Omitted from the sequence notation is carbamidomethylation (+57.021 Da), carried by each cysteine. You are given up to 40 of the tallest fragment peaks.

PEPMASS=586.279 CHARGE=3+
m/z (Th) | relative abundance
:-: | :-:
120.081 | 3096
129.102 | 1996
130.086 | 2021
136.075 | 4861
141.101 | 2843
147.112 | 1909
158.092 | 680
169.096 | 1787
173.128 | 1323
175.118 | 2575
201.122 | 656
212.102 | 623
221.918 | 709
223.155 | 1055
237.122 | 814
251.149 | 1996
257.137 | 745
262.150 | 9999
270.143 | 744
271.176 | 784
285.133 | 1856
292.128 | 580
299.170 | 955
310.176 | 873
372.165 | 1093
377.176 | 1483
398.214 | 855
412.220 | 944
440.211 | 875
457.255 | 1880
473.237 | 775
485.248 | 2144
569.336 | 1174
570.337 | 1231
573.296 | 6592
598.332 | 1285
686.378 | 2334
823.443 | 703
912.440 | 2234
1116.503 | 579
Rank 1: PATYQFHPNLDYYK
Conf.: 0.90
Modifications: none | Calculated monoisotopic mass: 1755.8257 Da | Share of listed intensity explained: 35% | Bond coverage: 6 of 13 | From protein: TBC1 domain family member 5 (Tbc1d5, Q80XQ2) | Residues: 420-433 | Organism: Mus musculus | Observed mass: 1755.815 Da | Order taken from the database: P1-A2, Y4-H7, P8-D11
Peak assignments: imm(F) (120.08) | y1-18 (129.10) | y1-17 (130.09) | imm(Y) (136.08) | a2 (141.10) | y1 (147.11) | b2 (169.10) | y3(2+) (237.12) | b3 (270.14) | y2 (310.18) | int(PNLD) (440.21) | y3 (473.24) | y7 (912.44)

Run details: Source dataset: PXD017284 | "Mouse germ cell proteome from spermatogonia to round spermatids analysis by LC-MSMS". The biological material was derived from Mus musculus. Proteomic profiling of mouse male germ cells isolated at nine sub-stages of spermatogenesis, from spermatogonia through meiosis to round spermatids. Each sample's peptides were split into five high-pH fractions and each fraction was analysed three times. Sample conditions: material: male germ cells; fraction: fraction 4. Enzyme used for proteolysis: trypsin. The spectra come from Q Exactive HF, and fragmentation was by HCD.